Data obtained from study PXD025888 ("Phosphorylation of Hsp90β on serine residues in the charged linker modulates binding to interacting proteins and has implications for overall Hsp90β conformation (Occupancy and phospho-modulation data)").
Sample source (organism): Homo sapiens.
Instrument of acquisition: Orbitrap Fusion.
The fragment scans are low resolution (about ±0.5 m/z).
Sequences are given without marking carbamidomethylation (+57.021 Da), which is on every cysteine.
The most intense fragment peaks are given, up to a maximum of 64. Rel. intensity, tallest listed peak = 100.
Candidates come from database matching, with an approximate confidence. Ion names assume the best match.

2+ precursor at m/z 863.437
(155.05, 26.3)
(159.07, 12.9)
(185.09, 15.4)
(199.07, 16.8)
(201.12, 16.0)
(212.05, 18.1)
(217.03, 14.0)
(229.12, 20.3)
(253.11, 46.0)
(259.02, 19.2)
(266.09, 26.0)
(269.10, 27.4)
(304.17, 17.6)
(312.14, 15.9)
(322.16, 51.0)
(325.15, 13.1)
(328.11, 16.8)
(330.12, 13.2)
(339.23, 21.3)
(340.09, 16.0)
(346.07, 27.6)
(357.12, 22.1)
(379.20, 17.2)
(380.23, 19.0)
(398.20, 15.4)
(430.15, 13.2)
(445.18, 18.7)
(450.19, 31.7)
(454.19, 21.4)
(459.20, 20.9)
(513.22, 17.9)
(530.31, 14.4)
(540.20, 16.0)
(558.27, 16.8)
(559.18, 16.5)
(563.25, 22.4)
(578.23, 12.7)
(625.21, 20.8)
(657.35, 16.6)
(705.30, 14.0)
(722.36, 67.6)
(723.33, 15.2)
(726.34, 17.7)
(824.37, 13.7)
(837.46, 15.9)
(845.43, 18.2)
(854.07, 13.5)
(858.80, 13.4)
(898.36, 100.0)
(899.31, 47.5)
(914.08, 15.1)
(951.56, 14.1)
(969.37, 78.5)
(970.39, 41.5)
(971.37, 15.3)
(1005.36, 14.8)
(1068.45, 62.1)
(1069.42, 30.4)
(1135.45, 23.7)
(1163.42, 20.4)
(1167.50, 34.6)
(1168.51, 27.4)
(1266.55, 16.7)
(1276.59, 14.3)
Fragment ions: 155.05 -> y1; 269.10 -> y2; 398.20 -> y3; 625.21 -> y5; 722.36 -> y6; 837.46 -> y7; 1163.42 -> y9; 1276.59 -> y10; 185.09 -> b2; 322.16 -> b3; 450.19 -> b4; 563.25 -> b5; 726.34 -> b6; 445.18 -> b7++; 705.30 -> y6-NH3; 304.17 -> b3-H2O; 723.33 -> y6 isotope
Likeliest peptide: ALHQLYYDPNIENK[Label:13C(6)15N(2)]
Estimated confidence: secure
Formula: C72[13C]6H116N18[15N]2O24; Theoretical neutral mass: 1724.8613 Da; Matched intensity: 27%; Bond coverage: 11 of 13; Residues the ladder does not order: A1-L2, N10-I11